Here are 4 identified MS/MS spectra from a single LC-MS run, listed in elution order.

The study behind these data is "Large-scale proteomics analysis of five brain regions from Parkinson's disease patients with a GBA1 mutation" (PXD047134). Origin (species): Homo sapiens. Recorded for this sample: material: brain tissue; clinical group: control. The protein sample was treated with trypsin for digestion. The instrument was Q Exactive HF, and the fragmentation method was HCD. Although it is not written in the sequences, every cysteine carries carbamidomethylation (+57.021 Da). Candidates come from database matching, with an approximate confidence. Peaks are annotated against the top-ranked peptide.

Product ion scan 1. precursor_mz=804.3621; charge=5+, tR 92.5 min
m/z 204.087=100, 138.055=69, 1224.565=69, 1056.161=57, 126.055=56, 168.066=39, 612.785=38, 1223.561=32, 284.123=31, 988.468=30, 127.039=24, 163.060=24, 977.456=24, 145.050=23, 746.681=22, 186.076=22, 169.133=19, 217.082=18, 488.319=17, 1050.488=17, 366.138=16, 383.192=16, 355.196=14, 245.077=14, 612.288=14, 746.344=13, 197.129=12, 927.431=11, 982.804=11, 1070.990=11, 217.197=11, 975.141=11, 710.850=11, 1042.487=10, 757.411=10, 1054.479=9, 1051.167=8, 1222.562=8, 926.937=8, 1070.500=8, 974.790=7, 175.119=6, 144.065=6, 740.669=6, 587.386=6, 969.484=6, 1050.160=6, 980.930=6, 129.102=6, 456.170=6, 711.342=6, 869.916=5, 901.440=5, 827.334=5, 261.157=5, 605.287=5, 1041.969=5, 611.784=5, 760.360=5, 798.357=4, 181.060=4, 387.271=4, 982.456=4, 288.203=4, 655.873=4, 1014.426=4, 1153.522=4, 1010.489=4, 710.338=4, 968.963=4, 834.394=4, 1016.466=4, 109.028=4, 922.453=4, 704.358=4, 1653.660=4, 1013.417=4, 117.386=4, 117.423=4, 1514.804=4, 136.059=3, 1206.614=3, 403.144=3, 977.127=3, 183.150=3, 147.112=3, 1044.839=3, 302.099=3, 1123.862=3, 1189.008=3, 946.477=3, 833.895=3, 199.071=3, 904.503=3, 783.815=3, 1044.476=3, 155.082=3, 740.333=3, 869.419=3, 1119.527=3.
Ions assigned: {"y1": 175.119, "y2": 288.203, "y3": 387.271, "y4": 488.319, "y5": 587.386, "y12++": 655.873, "b2": 245.077, "b3": 302.099, "b4": 403.144, "b14++": 783.815, "b15": 1653.660, "b15++": 827.334, "b18++": 980.930, "b22++": 1189.008, "a2": 217.082, "HexNAc fragment": 138.055, "HexNAc fragment": 144.065, "HexNAc-2H2O": 168.066, "HexNAc-H2O": 186.076, "HexNAc": 204.087, "HexHexNAc": 366.138, "Y0+++": 988.468, "Y1+++": 1056.161, "Y2+++": 1123.862}
Top candidate: DEGTYTCALHHSGHSPPISSQN(+1054.37)VTVLR [good, 90%]
PTMs: an N-glycan of composition HexNAc2Hex4 on N22
Cleavages seen: 11 of 26

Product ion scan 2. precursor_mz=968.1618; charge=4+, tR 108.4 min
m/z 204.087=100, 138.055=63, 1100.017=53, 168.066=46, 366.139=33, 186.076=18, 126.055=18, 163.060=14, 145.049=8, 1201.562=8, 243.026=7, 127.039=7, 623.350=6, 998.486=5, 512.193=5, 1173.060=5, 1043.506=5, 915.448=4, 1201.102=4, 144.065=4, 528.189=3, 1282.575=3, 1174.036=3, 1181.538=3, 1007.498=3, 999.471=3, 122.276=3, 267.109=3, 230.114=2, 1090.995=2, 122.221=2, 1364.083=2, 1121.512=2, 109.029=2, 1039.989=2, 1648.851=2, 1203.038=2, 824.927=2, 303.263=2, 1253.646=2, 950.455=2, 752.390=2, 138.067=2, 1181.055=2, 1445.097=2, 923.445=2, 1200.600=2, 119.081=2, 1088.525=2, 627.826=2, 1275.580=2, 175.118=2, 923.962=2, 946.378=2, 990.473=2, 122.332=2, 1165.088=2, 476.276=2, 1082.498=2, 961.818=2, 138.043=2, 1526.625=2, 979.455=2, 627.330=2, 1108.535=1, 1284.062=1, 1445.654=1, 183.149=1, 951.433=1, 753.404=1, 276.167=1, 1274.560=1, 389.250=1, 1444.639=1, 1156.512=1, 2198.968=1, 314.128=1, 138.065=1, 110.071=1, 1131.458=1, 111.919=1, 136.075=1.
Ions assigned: {"y1": 175.118, "y2": 276.167, "y3": 389.250, "y4": 476.276, "y5": 623.350, "y6": 752.390, "y7": 915.448, "y8": 1043.506, "y10": 1253.646, "y10++": 627.330, "b2": 267.109, "HexNAc fragment": 138.055, "HexNAc fragment": 144.065, "HexNAc-2H2O": 168.066, "HexNAc-H2O": 186.076, "HexNAc": 204.087, "HexHexNAc": 366.139, "HexHexNAcFuc": 512.193, "Hex2HexNAc": 528.189, "Y0++": 998.486, "Y1++": 1100.017, "Y1+Fuc++": 1173.060, "Y2++": 1201.562, "Y2+Fuc++": 1274.560, "Y3++": 1282.575, "Y5++": 1444.639, "imm. H": 110.071, "imm. Y": 136.075, "y10++ iso1": 627.826}
Top candidate: HENTSSSPIQYEFSLTR, glycosylated (about 1874 Da of glycan, composition uncertain) [good, 90%]

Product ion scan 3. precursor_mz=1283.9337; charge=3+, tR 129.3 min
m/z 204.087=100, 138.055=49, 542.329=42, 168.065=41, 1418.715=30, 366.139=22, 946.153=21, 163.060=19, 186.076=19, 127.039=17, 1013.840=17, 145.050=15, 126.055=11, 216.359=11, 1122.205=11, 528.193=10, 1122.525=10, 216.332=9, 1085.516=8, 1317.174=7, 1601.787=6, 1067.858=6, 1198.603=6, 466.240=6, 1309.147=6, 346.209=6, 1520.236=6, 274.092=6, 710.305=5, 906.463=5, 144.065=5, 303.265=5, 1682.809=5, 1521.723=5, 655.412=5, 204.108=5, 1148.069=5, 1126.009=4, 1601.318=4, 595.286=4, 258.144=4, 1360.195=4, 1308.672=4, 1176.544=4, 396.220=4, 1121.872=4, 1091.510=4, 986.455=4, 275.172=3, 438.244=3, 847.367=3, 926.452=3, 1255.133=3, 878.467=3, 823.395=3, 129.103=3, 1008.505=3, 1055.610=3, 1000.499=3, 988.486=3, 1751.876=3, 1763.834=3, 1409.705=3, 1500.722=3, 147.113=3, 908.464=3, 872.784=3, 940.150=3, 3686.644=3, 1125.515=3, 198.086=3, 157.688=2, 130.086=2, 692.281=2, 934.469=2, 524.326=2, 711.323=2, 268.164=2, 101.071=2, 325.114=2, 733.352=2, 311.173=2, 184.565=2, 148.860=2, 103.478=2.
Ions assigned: {"y1": 147.113, "y2": 275.172, "y3": 346.209, "y5": 542.329, "y6": 655.412, "y10": 1055.610, "b5": 466.240, "b6": 595.286, "b7": 710.305, "b8": 823.395, "b9": 986.455, "b10": 1085.516, "b11": 1198.603, "y1-H2O": 129.103, "y1-NH3": 130.086, "y2-NH3": 258.144, "y13-NH3": 1418.715, "b3-H2O": 198.086, "b4-H2O": 311.173, "a5": 438.244, "HexNAc fragment": 138.055, "HexNAc fragment": 144.065, "HexNAc-2H2O": 168.065, "HexNAc-H2O": 186.076, "HexNAc": 204.087, "HexHexNAc": 366.139, "Hex2HexNAc": 528.193, "Y0+++": 878.467, "Y1+++": 946.153, "Y2+++": 1013.840, "Y3+++": 1067.858, "Y4+++": 1121.872, "Y0++": 1317.174, "Y2++": 1520.236, "Y3++": 1601.318, "internal PVA": 268.164, "imm. Q": 101.071, "Y4+++ iso1": 1122.205}
Top candidate: GSALHEDIYVLHEN(+1216.42)GTLEIPVAQK [good, 90%]
PTMs: an N-glycan of composition HexNAc2Hex5 on N14
Cleavages seen: 13 of 23

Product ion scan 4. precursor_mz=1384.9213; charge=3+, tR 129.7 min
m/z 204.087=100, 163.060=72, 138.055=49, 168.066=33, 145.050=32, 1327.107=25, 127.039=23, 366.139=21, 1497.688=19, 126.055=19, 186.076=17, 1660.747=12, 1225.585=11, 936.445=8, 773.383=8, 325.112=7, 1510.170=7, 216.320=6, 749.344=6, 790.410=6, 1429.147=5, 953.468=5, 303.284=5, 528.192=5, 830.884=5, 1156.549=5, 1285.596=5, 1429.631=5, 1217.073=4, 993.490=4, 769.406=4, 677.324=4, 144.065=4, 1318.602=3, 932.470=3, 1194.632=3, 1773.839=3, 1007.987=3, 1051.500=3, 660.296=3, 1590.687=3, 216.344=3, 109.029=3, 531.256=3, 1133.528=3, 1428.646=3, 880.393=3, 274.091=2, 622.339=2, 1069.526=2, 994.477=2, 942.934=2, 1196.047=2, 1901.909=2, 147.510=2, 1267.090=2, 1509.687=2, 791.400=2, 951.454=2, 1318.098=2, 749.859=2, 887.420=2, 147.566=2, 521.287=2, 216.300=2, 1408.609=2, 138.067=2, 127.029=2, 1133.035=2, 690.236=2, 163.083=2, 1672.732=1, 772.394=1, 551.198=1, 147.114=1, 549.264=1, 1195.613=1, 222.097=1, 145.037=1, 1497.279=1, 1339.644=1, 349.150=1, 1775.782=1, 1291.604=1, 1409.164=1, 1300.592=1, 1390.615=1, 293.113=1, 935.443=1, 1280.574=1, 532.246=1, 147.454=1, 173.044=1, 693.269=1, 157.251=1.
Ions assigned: {"y1": 147.114, "y5": 521.287, "y6": 622.339, "y7": 769.406, "y8": 932.470, "y9": 1069.526, "y10": 1156.549, "y11": 1285.596, "y13": 1497.688, "y13++": 749.344, "y14": 1660.747, "y14++": 830.884, "y15": 1773.839, "y15++": 887.420, "y16": 1901.909, "y16++": 951.454, "y17++": 1007.987, "y18++": 1051.500, "y19++": 1133.035, "b3": 349.150, "b5": 549.264, "b6": 677.324, "b7": 790.410, "b8": 953.468, "y16-NH3++": 942.934, "b5-H2O": 531.256, "b5-NH3": 532.246, "b6-NH3": 660.296, "b7-H2O": 772.394, "b7-NH3": 773.383, "b8-NH3": 936.445, "HexNAc fragment": 138.055, "HexNAc fragment": 144.065, "HexNAc-2H2O": 168.066, "HexNAc-H2O": 186.076, "HexNAc": 204.087, "HexHexNAc": 366.139, "Hex2HexNAc": 528.192, "Y0++": 1225.585, "Y1++": 1327.107, "Y2++": 1428.646, "Y3++": 1509.687, "Y4++": 1590.687, "y19++ iso1": 1133.528, "Y2++ iso1": 1429.147}
Top candidate: AN(+1702.58)YSLQIYPDESHYFTSSSLK [good, 90%]
PTMs: an N-glycan of composition HexNAc2Hex8 on N2
Cleavages seen: 15 of 20